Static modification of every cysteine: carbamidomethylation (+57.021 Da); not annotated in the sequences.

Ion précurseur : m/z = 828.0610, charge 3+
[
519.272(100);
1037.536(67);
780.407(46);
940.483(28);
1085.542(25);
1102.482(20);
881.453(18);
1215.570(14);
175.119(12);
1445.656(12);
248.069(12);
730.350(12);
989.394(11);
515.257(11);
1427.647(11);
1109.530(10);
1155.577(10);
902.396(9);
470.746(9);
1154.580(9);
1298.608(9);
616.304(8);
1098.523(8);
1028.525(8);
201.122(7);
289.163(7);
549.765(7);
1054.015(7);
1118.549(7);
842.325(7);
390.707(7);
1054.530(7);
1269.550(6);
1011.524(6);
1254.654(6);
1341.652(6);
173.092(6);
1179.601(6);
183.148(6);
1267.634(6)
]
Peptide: SCQTDGLHLEGAQGFTPTMYIR (prob. 0.90)
Mods: only the fixed ones; Molecular formula: C106H164N30O35S2; Calculated mass: 2481.1417 Da; Mass error: +7.8 ppm; Share of listed intensity explained: 27%; Bond coverage: 9 of 21; Organism: Nasonia vitripennis; Stretches of unproven order: S1-C2, T4-E10, G11-A12, P17-I21
Assigned peaks:
- y1, 175.119
- b2, 248.069
- y6++, 390.707
- y6, 780.407
- y7, 881.453
- y8, 1028.525
- y19++, 1054.015
- y9, 1085.542
- y20-NH3++, 1109.530
- b12, 1269.550
- y12, 1341.652

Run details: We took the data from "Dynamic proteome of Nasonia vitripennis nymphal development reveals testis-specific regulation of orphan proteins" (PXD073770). The sample comes from Nasonia vitripennis. The sample was digested using trypsin. Source instrument: Q Exactive HF.